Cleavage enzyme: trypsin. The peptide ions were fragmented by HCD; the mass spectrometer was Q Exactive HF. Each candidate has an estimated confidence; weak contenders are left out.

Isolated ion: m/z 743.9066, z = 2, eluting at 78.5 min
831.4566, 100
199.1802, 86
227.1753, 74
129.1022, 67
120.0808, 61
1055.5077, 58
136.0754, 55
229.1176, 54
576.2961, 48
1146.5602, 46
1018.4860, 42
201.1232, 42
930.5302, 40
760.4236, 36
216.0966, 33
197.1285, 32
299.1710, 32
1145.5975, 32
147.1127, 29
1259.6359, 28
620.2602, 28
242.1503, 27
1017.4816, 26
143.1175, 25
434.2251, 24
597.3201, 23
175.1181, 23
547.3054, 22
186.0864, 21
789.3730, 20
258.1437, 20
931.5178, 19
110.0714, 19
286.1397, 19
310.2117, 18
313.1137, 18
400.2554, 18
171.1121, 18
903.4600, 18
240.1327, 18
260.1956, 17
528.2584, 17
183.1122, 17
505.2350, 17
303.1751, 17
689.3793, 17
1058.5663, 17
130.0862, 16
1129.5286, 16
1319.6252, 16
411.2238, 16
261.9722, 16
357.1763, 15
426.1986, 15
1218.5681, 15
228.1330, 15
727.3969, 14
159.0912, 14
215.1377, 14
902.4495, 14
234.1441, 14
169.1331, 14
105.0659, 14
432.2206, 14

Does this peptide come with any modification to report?
No modification to report.

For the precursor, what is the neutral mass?
Applying (m/z − 1.00728) × 2 yields 1485.799 Da.

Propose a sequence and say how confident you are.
{"LDLSQVAAISNDLK": "99%"}

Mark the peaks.
147.1127 -> y1; 260.1956 -> y2; 576.2961 -> y5; 689.3793 -> y6; 760.4236 -> y7; 831.4566 -> y8; 930.5302 -> y9; 1058.5663 -> y10; 1145.5975 -> y11; 229.1176 -> b2; 727.3969 -> b7; 129.1022 -> y1-H2O; 130.0862 -> y1-NH3; 411.2238 -> b4-H2O; 201.1232 -> a2; 242.1503 -> int VAA; 299.1710 -> int QVA

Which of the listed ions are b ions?
b2 and b7.

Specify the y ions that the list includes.
y1, y2, y5, y6, y7, y8, y9, y10 and y11.